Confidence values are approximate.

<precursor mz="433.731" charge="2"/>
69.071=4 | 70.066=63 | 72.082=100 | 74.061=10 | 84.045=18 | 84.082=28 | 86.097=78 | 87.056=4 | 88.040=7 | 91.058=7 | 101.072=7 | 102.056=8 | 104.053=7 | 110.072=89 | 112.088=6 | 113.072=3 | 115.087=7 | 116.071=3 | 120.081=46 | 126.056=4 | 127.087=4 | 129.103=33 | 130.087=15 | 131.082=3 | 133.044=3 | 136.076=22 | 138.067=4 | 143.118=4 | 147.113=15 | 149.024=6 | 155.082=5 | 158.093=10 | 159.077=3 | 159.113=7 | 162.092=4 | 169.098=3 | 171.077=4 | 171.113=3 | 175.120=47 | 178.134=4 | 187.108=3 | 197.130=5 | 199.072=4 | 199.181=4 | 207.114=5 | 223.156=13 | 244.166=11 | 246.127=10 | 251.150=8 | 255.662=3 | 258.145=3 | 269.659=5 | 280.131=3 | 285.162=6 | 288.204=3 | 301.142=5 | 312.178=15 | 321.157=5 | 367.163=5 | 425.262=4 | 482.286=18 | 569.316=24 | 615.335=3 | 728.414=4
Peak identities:
mz,ion
175.120,y1
312.178,y2
425.262,y3
482.286,y4
569.316,y5
285.162,y5(2+)
199.072,b2
158.093,y1-NH3
280.131,b3-H2O
367.163,b4-H2O
84.045,a1
171.077,a2
143.118,int. GL-CO
159.113,int. SV-CO
169.098,int. SV-H2O
171.113,int. GL
187.108,int. SV
223.156,int. LH-CO
251.150,int. LH
258.145,int. SGL
72.082,immonium V
86.097,immonium L/I
101.072,immonium Q
110.072,immonium H
112.088,immonium R-NH3
Best hit: [-17.0265]-QSVSGLHR, 99%
Modified residues: cyclisation to pyroglutamate on the N-terminus; Matched intensity: 56%; Protein: Leucine-rich repeat-containing protein 47 (LRRC47, Q8N1G4); Residues: 430-437; Species: Homo sapiens; Neutral mass: 865.447 Da; Order not fixed by the main ion series: Q1-S2

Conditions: Sample: Homo sapiens. Sample conditions: treatment: bait: dsDNA with 8-oxo-riboG. Protein cleavage by trypsin. Acquired on Q Exactive with HCD.